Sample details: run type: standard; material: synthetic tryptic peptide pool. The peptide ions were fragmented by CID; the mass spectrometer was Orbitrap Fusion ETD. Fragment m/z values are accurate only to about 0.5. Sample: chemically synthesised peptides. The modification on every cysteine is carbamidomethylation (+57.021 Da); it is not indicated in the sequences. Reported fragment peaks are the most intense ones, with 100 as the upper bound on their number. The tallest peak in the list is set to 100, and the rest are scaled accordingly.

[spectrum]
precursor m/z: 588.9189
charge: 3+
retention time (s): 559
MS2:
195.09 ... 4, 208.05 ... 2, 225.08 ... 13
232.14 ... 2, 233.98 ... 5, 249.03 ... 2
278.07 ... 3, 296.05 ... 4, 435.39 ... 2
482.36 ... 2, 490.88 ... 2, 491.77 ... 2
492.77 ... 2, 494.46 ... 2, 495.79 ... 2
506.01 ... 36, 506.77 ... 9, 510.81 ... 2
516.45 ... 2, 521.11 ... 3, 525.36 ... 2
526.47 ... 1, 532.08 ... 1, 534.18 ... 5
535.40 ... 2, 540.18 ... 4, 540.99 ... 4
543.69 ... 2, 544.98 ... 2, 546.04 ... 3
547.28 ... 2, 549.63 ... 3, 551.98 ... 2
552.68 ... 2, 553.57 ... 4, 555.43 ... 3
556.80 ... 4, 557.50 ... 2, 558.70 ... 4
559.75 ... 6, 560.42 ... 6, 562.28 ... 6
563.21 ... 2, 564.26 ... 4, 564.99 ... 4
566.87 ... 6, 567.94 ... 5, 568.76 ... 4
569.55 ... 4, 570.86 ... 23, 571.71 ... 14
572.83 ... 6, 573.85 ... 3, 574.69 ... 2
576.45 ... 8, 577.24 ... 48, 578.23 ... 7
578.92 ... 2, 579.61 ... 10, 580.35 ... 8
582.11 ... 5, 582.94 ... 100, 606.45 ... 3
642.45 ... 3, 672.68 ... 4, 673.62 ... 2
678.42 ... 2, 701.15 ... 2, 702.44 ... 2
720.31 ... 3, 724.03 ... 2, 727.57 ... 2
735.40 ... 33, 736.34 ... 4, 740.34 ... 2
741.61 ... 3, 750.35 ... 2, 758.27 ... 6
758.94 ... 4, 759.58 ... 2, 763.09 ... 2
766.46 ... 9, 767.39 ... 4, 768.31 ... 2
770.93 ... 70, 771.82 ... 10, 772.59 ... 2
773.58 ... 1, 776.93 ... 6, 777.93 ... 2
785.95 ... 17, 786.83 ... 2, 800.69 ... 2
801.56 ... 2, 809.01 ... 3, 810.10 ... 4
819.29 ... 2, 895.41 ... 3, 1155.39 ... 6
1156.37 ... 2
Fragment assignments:
mz,ion
296.05,b3
580.35,b10²⁺
582.94,prec-H2O³⁺
642.45,y10²⁺
735.40,y12²⁺
766.46,y6
767.39,y6+i
895.41,y7
1155.39,y9
1156.37,y9+i
Interpretation: THGGEKPYECNQCGK [confident]
Modifications: only the fixed ones | Theoretical neutral mass: 1763.7356 Da | Mass error: -0.4 ppm | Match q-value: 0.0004